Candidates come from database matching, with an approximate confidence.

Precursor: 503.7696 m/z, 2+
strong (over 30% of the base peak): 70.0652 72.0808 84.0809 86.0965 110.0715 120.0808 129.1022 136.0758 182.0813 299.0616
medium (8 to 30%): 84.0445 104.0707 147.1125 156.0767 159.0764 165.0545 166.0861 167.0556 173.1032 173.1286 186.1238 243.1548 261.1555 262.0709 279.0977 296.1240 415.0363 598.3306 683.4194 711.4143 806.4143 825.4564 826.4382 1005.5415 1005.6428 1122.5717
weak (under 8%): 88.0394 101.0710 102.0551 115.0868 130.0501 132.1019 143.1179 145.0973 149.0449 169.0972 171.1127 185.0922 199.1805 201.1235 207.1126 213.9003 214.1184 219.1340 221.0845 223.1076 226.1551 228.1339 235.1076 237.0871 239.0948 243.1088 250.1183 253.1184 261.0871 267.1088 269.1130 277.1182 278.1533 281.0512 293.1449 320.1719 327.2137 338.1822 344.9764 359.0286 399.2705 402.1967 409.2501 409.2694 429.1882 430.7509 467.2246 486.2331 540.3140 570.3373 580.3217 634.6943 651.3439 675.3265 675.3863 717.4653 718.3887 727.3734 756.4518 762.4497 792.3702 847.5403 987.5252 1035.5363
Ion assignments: 182.0813 is y1+ +Y, 296.1240 is y2+ +N, 171.1127 is b2+ +VA, 327.2137 is b3+ +R, 598.3306 is b6+ +PSS, 711.4143 is b7+ +I, 825.4564 is b8+ +N, 279.0977 is y2-NH3+, 580.3217 is b6-H2O+, 143.1179 is a2+, 570.3373 is a6+, 683.4194 is a7+, 402.1967 is SSIN internal, 70.0652 is imm(P), 72.0808 is imm(V), 86.0965 is imm(L/I), 136.0758 is imm(Y)
Candidate: VARPSSINY (0.85); else something else (0.15)
Modified residues: none | Error: +0.3 ppm | Cleavages seen: 5 of 8 | Neutral mass: 1005.525 Da | Order not fixed by the main ion series: V1-A2, P4-S6
Probable second peptide in the scan: SIHELLASH/2 at m/z 503.77, with 156.0767 is y1+, 201.1235 is b2+, 243.1088 is y2+, 338.1822 is b3+, 467.2246 is b4+, 540.3140 is y5+, 806.4143 is y7+

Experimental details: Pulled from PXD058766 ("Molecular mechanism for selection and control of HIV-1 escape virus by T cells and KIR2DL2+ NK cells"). The study's record names Homo sapiens and Human immunodeficiency virus 1. The study examines how HLA-C*12:02-restricted CD8+ T cells select an HIV-1 Pol escape mutant (PolV472A) and how KIR2DL2+ NK cells recognise cells infected with it. HLA class I immunopeptidomes were profiled from CD4.221-C*12:02 cells infected with wild-type NL4-3 or the PolV472A mutant virus, each sample split into odd and even HPLC fraction pools. Sample conditions: strain: CD4.221-C*12:02; material: B lymphoblastoid cells; treatment: HIV-1 NL4-3 PolV472A infection; genotype: virus Pol V472A mutant; time: 3 days post infection; extract: HLA class I peptides (W6/32 immunoprecipitation); fraction: odd fraction pool. The peptides were analyzed without enzymatic digestion. Run on Q Exactive HF.